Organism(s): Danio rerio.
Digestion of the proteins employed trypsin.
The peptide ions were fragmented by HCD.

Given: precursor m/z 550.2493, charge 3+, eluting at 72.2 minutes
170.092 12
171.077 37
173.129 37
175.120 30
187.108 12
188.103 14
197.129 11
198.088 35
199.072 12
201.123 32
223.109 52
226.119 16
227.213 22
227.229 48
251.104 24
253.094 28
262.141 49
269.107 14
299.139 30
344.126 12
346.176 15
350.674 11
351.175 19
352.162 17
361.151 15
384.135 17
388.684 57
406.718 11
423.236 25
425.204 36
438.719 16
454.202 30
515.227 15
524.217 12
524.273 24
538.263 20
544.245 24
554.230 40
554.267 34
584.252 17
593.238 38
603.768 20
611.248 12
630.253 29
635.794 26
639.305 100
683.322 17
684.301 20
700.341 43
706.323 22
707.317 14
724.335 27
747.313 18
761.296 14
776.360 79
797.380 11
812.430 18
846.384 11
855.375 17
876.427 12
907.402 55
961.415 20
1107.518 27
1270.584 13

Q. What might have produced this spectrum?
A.
#1 QSYYSLMHDVYDK, firm, 99%

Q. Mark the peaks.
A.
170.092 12 ?
171.077 37 ?
173.129 37 internal SL-CO
175.120 30 ?
187.108 12 ?
188.103 14 a2
197.129 11 ?
198.088 35 b2-H2O
199.072 12 b2-NH3
201.123 32 internal SL
223.109 52 internal SY-CO
226.119 16 ?
227.213 22 ?
227.229 48 ?
251.104 24 internal SY
253.094 28 internal HD
262.141 49 y2
269.107 14 internal MH
299.139 30 ?
344.126 12 ?
346.176 15 ?
350.674 11 ?
351.175 19 ?
352.162 17 internal HDV
361.151 15 b3-H2O
384.135 17 internal MHD
388.684 57 y6^2
406.718 11 ?
423.236 25 ?
425.204 36 y3
438.719 16 ?
454.202 30 y7^2
515.227 15 internal HDVY
524.217 12 b4-H2O
524.273 24 y4
538.263 20 ?
544.245 24 precursor-H2O^3
554.230 40 b9-H2O^2
554.267 34 y9^2
584.252 17 ?
593.238 38 ?
603.768 20 b10-H2O^2
611.248 12 b5-H2O
630.253 29 ?
635.794 26 y10^2
639.305 100 y5
683.322 17 ?
684.301 20 ?
700.341 43 ?
706.323 22 ?
707.317 14 ?
724.335 27 b6-H2O
747.313 18 ?
761.296 14 ?
776.360 79 y6
797.380 11 ?
812.430 18 ?
846.384 11 ?
855.375 17 b7-H2O
876.427 12 ?
907.402 55 y7
961.415 20 ?
1107.518 27 y9
1270.584 13 y10

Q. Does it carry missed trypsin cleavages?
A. Zero.

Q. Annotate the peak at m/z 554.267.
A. At m/z 554.267: y9^2, corresponding to the last 9 residues (SLMHDVYDK), charge 2+.

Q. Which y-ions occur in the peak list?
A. y2, y3, y4, y5, y6, y7, y9 and y10.

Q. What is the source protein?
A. Small ribosomal subunit protein uS9m (mrps9, Q0P4B8), residues 145 to 157.